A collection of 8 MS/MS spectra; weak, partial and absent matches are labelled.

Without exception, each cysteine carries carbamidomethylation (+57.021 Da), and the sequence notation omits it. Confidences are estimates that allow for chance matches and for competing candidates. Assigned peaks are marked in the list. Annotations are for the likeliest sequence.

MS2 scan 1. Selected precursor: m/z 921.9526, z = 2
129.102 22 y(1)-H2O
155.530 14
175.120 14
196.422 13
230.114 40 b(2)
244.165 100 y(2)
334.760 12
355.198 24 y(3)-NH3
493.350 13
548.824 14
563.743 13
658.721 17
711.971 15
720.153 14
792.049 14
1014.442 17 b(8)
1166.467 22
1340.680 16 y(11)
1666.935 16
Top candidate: TQLCHTLCVMVQQPK
Certainty: high
Alternatives: n/a
Molecular formula: C77H131N23O23S3
Residues the ladder does not order: T1-Q2, L3-C4, H5-C8, V9-Q13, P14-K15

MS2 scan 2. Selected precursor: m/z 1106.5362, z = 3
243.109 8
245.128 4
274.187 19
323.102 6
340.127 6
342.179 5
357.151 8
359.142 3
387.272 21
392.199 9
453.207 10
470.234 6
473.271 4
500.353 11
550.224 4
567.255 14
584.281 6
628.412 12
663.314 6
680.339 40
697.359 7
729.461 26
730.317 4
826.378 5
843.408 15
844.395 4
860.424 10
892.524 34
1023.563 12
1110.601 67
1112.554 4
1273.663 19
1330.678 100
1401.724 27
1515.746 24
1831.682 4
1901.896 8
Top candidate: unassigned

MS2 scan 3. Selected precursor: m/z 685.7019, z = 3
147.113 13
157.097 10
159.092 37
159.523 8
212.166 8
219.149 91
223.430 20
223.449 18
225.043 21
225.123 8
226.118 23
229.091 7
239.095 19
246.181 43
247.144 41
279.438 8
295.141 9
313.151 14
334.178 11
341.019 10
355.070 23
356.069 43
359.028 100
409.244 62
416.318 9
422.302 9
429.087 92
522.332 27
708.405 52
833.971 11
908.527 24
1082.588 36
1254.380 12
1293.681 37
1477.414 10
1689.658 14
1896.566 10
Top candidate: unidentified

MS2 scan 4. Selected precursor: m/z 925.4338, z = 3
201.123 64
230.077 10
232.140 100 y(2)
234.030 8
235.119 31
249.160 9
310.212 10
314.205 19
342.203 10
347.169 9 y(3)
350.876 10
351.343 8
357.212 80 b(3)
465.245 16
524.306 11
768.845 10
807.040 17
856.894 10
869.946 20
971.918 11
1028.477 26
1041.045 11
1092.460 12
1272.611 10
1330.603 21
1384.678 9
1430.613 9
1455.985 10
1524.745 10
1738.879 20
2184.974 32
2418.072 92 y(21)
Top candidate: KLDPHEIDDVMSLFAGMQERDDGR
Certainty: low
Alternatives: n/a

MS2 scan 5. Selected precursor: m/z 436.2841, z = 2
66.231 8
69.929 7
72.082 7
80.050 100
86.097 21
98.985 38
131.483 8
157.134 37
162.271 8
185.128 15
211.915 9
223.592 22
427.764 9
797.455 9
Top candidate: unassigned

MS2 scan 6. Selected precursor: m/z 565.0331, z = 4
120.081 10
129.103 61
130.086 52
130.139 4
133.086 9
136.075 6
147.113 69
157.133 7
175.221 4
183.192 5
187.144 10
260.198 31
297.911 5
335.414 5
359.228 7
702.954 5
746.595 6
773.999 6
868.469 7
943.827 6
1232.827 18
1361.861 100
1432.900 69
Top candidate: no reliable match

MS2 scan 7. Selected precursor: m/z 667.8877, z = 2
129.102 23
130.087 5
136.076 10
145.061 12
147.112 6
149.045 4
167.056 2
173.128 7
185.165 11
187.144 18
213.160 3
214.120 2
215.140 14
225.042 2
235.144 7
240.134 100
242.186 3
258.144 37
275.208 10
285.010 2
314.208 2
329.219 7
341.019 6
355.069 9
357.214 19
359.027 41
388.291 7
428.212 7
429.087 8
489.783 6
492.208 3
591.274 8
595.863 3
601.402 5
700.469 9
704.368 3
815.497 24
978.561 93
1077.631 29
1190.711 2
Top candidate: no reliable match

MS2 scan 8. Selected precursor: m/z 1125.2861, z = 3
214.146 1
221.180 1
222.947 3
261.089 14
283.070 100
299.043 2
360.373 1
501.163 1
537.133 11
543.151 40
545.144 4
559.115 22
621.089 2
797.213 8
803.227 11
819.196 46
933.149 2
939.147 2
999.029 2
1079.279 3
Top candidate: no reliable match

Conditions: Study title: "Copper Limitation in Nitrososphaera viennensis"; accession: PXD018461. Sample origin: Nitrososphaera viennensis EN76. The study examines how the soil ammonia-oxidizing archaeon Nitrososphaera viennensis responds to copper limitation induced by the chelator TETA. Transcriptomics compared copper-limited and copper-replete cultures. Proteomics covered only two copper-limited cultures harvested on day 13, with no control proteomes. Protease: trypsin. Note that the instrument was Q Exactive Plus. Multiply charged fragments may be listed at their singly charged m/z, since the data were charge-deconvoluted.